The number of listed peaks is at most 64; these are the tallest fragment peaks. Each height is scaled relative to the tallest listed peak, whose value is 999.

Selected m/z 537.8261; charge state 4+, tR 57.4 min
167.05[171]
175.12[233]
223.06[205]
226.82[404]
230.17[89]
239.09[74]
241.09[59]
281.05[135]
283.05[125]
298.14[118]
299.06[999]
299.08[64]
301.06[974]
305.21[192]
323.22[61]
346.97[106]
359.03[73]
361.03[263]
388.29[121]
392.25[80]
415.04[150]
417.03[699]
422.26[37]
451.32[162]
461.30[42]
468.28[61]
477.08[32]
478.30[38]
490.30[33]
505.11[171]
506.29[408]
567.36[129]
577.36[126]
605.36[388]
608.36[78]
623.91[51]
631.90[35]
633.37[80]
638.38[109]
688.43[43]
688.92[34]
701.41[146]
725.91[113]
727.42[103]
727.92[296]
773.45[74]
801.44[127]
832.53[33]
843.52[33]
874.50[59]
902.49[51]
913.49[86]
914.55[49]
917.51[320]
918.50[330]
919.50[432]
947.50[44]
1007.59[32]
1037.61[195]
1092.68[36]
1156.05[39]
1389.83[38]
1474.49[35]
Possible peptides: {"[+304.2071]-SNVPAELK[+304.2071]YSK[+304.2071]": "99%"}
Calculated mass: 2147.2772 Da
Bond coverage: 8 of 10
Stretches of unproven order: P4-A5, Y9-S10
Annotated peaks: b2 506.29, b3 605.36, cleaved tag 305.21, y1 451.32, y3 701.41, y4^2 567.36, a3 577.36, b1 392.25, b5 773.45, a6 874.50, y5^2 623.91, b6 902.49, y6^2 688.43, a2 478.30

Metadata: The proteins had been digested by trypsin. Which instrument? Orbitrap Fusion Lumos.